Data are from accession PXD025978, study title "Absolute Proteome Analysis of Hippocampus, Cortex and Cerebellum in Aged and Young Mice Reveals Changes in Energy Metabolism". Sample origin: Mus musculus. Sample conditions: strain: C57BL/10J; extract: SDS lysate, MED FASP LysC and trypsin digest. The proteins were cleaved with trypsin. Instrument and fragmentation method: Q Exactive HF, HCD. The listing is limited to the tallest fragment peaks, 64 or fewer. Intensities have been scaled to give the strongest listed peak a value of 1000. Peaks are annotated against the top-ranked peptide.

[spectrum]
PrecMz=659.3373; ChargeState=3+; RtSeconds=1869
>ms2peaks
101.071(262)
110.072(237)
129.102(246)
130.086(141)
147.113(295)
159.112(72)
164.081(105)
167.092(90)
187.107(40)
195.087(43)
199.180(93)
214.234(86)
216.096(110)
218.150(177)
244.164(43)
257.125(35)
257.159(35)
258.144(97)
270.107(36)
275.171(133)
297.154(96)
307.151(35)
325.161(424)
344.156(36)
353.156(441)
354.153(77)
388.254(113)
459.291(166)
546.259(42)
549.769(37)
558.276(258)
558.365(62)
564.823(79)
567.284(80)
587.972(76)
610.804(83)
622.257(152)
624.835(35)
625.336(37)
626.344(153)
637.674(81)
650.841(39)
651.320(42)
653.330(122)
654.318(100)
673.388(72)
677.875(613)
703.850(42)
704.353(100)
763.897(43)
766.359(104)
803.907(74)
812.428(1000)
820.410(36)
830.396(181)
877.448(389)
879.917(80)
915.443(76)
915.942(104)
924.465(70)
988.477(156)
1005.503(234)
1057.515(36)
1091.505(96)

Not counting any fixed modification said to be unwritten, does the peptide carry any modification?
No modifications to list.

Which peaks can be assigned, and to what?
147.11: y1 +K
218.15: y2 +A
159.11: y3^2 +V
564.82: y10^2
677.88: y12^2 +PE
763.90: y14^2 +GD
812.43: y15^2 +P
216.10: b3 +ASG
353.16: b4 +H
622.26: b7 +PGD
766.36: b15^2
830.40: b16^2 +Q
879.92: b17^2 +V
915.44: b18^2 +A
129.10: y1-18
130.09: y1-17
803.91: y15-17^2
325.16: a4
653.33: prec-18^3
167.09: internal GH-28
195.09: internal GH
257.13: internal QQ
270.11: internal PGD
344.16: internal SQQ
101.07: Imm-Q
110.07: Imm-H
915.94: b18^2 13C

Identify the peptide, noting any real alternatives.
  ASGHPGDPESQQRLAQVAK	firm
Probable second peptide in the scan: VSQQGM[Oxidation]DVALQK, charge 2, m/z 660.34; its peaks: b2 187.11, y2 275.17, y3 388.25, y4 459.29, y6 673.39, y8 877.45, y9 1005.50